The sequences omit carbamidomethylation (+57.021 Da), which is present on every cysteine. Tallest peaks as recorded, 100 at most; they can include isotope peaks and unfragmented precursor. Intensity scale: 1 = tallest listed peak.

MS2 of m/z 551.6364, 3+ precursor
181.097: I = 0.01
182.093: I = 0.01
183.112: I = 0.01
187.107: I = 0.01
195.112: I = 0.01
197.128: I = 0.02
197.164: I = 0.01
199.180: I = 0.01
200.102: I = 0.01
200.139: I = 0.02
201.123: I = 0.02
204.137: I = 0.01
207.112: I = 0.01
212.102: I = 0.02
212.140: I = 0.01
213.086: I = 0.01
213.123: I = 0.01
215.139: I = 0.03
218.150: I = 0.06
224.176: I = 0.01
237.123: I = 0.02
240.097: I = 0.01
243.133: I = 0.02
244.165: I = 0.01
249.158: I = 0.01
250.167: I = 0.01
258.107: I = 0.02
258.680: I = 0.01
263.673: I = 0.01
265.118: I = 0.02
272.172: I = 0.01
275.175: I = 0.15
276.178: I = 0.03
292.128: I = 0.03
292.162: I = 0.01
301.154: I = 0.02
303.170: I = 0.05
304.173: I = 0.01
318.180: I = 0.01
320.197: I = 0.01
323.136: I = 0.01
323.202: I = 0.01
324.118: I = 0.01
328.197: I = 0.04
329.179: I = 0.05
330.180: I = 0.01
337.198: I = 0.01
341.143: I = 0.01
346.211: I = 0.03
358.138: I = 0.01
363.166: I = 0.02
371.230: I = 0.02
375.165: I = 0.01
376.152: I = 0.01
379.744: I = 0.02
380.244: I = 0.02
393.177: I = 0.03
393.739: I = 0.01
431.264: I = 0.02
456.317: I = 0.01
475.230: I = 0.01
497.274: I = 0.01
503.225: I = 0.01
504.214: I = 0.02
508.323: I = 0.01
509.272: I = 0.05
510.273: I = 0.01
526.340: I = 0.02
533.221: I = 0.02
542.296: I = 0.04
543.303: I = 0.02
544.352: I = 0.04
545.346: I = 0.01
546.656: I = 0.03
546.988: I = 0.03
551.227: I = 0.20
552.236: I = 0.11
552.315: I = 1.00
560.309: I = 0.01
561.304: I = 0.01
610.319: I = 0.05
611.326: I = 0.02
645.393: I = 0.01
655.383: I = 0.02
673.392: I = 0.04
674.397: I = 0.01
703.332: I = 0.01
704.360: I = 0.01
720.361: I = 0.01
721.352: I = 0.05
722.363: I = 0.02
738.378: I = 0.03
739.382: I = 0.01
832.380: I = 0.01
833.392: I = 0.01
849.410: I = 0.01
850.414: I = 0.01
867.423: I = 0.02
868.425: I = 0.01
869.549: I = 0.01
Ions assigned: y2 +AK at 218.150; y3 +Q at 346.211; y4 +Y at 509.272; y5 +T at 610.319; y6 +Q at 738.378; y7 +E at 867.423; b2 +[Delta:H(2)C(2)]-LY at 303.170; b3 +K at 431.264; b4 +L at 544.352; b5 +E at 673.392; b5++ at 337.198; b6++ +L at 393.739; y2-H2O at 200.139; y2-NH3 at 201.123; y3-NH3 at 329.179; y6-H2O at 720.361; y6-NH3 at 721.352; y7-H2O at 849.410; b4-H2O at 526.340; b4-H2O++ at 263.673; b5-H2O at 655.383; b5-H2O++ at 328.197; a2 at 275.175; a5 at 645.393; int. QA at 200.102; int. LE-CO at 215.139; int. TY-CO at 237.123; int. EQ-H2O at 240.097; int. LE at 243.133; int. EQ at 258.107; int. TY at 265.118; int. YQ at 292.128; int. YQA at 363.166; int. KLE at 371.230; int. QTY-H2O at 375.165; int. QTY at 393.177; a2 M+1 at 276.178; b2 M+1 at 304.173; y3-NH3 M+1 at 330.180; y4 M+1 at 510.273; y5 M+1 at 611.326; b5 M+1 at 674.397; y6 M+1 at 739.382; y7-H2O M+1 at 850.414; y7 M+1 at 868.425
Matches:
#1 [Delta:H(2)C(2)]-LYKLELEQTYQAK	0.90
Mods: an acetaldehyde adduct on the N-terminus | Share of listed intensity explained: 37% | Backbone bonds with an ion: 10 of 12 | Source protein: Lamin-B2 (LMNB2, Q03252) | Protein positions: 273-285 | Observed mass: 1651.887 Da

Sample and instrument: The proteins were cleaved with trypsin. Mass spectrometer Q Exactive, fragmentation HCD.